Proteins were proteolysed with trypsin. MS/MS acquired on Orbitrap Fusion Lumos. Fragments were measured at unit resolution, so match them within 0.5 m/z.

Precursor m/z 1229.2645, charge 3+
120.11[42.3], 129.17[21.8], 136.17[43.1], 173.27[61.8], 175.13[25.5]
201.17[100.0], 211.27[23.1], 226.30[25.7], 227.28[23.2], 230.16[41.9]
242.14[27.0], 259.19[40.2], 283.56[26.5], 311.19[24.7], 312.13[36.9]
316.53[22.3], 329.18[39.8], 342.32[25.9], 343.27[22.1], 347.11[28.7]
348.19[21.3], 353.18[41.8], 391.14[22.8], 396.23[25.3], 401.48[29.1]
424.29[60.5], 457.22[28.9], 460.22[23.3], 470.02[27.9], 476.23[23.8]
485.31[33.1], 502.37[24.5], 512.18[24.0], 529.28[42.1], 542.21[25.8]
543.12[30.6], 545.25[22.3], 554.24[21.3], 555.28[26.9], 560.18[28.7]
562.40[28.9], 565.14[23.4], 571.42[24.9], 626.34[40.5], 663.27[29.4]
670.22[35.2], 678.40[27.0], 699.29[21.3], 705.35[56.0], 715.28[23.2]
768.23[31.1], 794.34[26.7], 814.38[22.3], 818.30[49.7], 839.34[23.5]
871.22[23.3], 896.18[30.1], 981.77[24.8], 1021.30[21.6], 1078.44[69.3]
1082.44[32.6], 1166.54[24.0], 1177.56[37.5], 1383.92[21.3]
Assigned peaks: 201.17 (b2), 1078.44 (y9), 173.27 (a2), 424.29 (b5-H2O), 705.35 (y6), 818.30 (y7), 136.17 (immonium Y), 120.11 (immonium F), 353.18 (y6 2+ or b4-H2O), 1177.56 (y10), 175.13 (y1), 699.29 (b8-H2O)
Assignment: SLIGAFAGSNPAAFHAQDGSGYQFLVEMLTDLNSR via the M+1 peak, probability 50%; alternatively SLIGAFAGSNPAAFHAEDGSGYQFLVEMLTDLNSR, probability 5%; alternatively other, probability 45%
Measured neutral mass: 3684.772 Da (M+1 peak)